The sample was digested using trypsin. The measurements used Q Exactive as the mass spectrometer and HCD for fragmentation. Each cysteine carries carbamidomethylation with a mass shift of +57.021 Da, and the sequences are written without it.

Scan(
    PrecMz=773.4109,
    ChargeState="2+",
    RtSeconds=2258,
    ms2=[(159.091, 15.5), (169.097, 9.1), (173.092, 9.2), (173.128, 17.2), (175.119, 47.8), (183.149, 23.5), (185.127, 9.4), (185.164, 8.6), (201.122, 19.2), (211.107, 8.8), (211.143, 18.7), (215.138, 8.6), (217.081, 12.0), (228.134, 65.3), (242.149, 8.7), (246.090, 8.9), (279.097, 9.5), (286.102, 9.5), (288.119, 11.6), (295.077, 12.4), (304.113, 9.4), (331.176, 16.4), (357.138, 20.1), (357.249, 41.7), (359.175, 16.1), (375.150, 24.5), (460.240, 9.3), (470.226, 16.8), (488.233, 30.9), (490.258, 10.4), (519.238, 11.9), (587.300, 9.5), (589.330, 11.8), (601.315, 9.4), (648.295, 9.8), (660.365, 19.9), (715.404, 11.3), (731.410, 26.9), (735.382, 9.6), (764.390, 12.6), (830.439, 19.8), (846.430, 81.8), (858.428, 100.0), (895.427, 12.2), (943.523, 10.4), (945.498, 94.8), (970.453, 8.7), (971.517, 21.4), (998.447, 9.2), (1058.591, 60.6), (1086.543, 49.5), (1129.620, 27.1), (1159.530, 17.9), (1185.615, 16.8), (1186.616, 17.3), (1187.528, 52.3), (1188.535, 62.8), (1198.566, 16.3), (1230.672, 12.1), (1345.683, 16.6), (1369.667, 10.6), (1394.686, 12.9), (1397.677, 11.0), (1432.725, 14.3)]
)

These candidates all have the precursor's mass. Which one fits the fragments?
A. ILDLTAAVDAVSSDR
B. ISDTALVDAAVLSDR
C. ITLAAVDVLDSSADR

Candidate B, ISDTALVDAAVLSDR.

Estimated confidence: 99%
Ion assignments:
175.12,y1
490.26,y4
589.33,y5
660.37,y6
731.41,y7
846.43,y8
945.50,y9
1058.59,y10
1129.62,y11
1230.67,y12
1345.68,y13
1432.73,y14
201.12,b2
488.23,b5
601.32,b6
359.18,y3-H2O
470.23,b5-H2O
173.13,a2
460.24,a5
764.39,parent-H2O^2
242.15,internal AAV
286.10,internal SDT-H2O
288.12,internal DTA
304.11,internal SDT
375.15,internal SDTA